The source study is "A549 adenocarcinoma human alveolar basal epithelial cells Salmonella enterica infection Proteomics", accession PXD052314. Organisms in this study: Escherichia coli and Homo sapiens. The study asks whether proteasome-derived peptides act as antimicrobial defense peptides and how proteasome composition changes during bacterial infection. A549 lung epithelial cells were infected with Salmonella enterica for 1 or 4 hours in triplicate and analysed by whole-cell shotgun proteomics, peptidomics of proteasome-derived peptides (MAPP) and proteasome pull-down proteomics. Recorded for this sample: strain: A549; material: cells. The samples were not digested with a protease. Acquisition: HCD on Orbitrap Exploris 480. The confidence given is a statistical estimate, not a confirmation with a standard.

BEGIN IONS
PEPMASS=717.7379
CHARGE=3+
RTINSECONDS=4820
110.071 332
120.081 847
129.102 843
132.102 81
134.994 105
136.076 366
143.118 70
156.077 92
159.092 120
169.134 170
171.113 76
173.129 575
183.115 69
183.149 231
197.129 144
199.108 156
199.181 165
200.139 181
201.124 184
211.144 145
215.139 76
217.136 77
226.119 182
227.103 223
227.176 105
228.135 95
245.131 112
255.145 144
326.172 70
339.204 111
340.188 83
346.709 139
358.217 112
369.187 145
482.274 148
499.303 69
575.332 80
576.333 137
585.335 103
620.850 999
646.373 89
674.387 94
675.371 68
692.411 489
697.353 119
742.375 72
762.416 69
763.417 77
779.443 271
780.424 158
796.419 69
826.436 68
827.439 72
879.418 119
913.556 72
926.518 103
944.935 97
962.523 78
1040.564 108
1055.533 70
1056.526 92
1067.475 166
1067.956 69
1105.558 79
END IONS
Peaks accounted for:
255.145,y2+
369.187,y3+
482.274,y4+
692.411,y6+
346.709,y6++
779.443,y7+
926.518,y8+
1040.564,y9+
211.144,b2+
339.204,b3+
913.556,b8+
762.416,y7-NH3+
962.523,y17-NH3++
183.149,a2+
575.332,int. PIINH
110.071,Imm-H
120.081,Imm-F
136.076,Imm-Y
Sequences that fit:
- LPQIKLYGPTNFSPIINHV [very strong]
Modifications: none
Bonds covered: 10 of 18
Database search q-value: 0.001
Observed mass: 2150.192 Da
Stretches of unproven order: L1-P2, I4-G8, P9-T10, P14-I15, H18-V19